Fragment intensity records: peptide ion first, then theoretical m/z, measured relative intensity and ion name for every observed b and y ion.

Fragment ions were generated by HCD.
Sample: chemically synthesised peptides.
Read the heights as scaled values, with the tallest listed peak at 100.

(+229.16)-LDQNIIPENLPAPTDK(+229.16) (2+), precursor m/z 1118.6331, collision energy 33
(343.254, 15) b1
(376.276, 100) y1
(458.281, 53) b2
(491.303, 10) y2
(586.340, 13) b3
(592.350, 2) y3
(655.861, 2) y10²⁺
(689.403, 76) y4
(700.383, 45) b4
(760.440, 5) y5
(813.467, 74) b5
(857.493, 67) y6
(926.551, 93) b6
(970.577, 8) y7
(1084.620, 5) y8
(1152.646, 4) b8
(1213.663, 1) y9
(1266.689, 6) b9
(1310.715, 31) y10
(1379.773, 6) b10
(1423.799, 3) y11
(1547.863, 1) b12

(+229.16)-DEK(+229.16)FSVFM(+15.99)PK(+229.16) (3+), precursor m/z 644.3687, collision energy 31
(237.168, 6) y2²⁺
(345.197, 16) b1
(376.276, 9) y1
(384.220, 2) y4²⁺
(416.252, 10) b3²⁺
(473.328, 100) y2
(474.240, 8) b2
(489.787, 20) b4²⁺
(533.303, 45) b5²⁺
(582.837, 71) b6²⁺
(620.364, 14) y3
(656.371, 73) b7²⁺
(729.433, 7) y8²⁺
(729.889, 52) b8²⁺
(767.432, 24) y4
(793.954, 11) y9²⁺
(866.501, 5) y5
(953.533, 6) y6
(978.566, 3) b4
(1065.598, 6) b5
(1100.601, 3) y7
(1164.667, 9) b6
(1311.735, 5) b7
(1458.770, 3) b8

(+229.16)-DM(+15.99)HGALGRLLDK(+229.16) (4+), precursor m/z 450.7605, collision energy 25
(315.149, 25) b3²⁺
(343.660, 20) b4²⁺
(345.197, 40) b1
(361.857, 1) b8³⁺
(376.276, 8) y1
(379.179, 9) b5²⁺
(435.721, 2) b6²⁺
(436.936, 10) y10³⁺
(465.800, 13) y6²⁺
(475.589, 3) b11³⁺
(485.948, 43) y11³⁺
(491.303, 6) y2
(492.233, 7) b2
(522.342, 31) y7²⁺
(557.861, 36) y8²⁺
(586.372, 100) y9²⁺
(604.387, 2) y3
(629.291, 1) b3
(654.901, 3) y10²⁺
(717.471, 2) y4

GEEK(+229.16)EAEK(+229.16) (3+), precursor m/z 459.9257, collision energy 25
(187.071, 42) b2
(253.163, 2) y2²⁺
(288.681, 4) y3²⁺
(316.114, 9) b3
(337.190, 17) b4²⁺
(376.276, 48) y1
(401.711, 13) b5²⁺
(437.229, 15) b6²⁺
(501.751, 3) b7²⁺
(505.318, 100) y2
(531.832, 34) y5²⁺
(576.355, 58) y3
(596.353, 31) y6²⁺
(673.372, 16) b4
(705.398, 24) y4
(802.414, 6) b5
(873.452, 2) b6

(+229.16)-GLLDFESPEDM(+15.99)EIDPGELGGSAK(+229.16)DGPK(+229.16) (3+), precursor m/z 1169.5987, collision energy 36
(287.192, 4) b1
(376.276, 7) y1
(400.276, 10) b2
(473.328, 5) y2
(501.821, 2) y5²⁺
(513.360, 10) b3
(530.350, 52) y3
(537.340, 3) y6²⁺
(580.856, 2) y7²⁺
(609.366, 3) y8²⁺
(628.387, 41) b4
(637.877, 7) y9²⁺
(645.377, 6) y4
(694.419, 10) y10²⁺
(758.940, 3) y11²⁺
(775.455, 11) b5
(787.451, 2) y12²⁺
(835.978, 100) y13²⁺
(893.491, 5) y14²⁺
(904.498, 31) b6
(950.033, 3) y15²⁺
(991.530, 34) b7
(1002.635, 4) y5
(1073.672, 3) y6
(1088.072, 1) y17²⁺
(1088.583, 1) b8
(1160.704, 3) y7
(1217.625, 8) b9
(1274.747, 12) y9
(1332.652, 14) b10
(1387.831, 5) y10
(1489.223, 1) b24²⁺
(1573.895, 2) y12
(1608.730, 2) b12
(1670.948, 12) y13
(1785.975, 2) y14
(1836.841, 4) b14

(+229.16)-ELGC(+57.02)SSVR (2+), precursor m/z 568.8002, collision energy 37
(175.119, 100) y1
(359.213, 32) b1
(361.219, 4) y3
(448.251, 5) y4
(472.297, 11) b2
(529.318, 15) b3
(665.304, 19) y6
(689.349, 14) b4
(776.381, 16) b5
(778.388, 35) y7
(863.413, 40) b6
(962.481, 22) b7